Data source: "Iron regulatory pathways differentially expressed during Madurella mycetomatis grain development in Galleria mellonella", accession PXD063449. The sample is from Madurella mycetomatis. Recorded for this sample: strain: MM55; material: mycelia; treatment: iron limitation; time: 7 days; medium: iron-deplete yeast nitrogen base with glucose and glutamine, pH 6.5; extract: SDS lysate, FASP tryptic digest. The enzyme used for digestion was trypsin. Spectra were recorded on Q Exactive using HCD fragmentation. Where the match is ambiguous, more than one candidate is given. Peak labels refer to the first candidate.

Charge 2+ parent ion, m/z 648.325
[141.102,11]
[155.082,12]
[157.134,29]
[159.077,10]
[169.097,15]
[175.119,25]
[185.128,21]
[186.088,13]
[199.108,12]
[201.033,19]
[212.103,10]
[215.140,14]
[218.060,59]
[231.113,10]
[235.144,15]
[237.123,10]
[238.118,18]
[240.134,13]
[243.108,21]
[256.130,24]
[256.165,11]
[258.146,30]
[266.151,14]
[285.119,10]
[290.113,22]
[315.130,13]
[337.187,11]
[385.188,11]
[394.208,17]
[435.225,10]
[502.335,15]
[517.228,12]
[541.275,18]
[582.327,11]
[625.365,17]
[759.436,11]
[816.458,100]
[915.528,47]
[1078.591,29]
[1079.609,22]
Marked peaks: 175.119 = y1; 502.335 = y4; 759.436 = y6; 816.458 = y7; 915.528 = y8; 1078.591 = y9; 218.060 = b2; 315.130 = GQE internal
Shortlist:
- GC[Carbamidomethyl]YVGQELTIR - 0.99
PTMs: carbamidomethylation on C2; Elemental formula: C55H90N16O18S; Monoisotopic mass: 1294.6340 Da; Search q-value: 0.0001; From protein: Iron-sulfur cluster assembly factor IBA57 homolog, mitochondrial (MMYC01_208738, A0A175VUI5); Protein positions: 266-276; Species: Madurella mycetomatis; Precursor neutral mass: 1294.635 Da; Stretches of unproven order: G1-C2, Q6-E7, L8-I10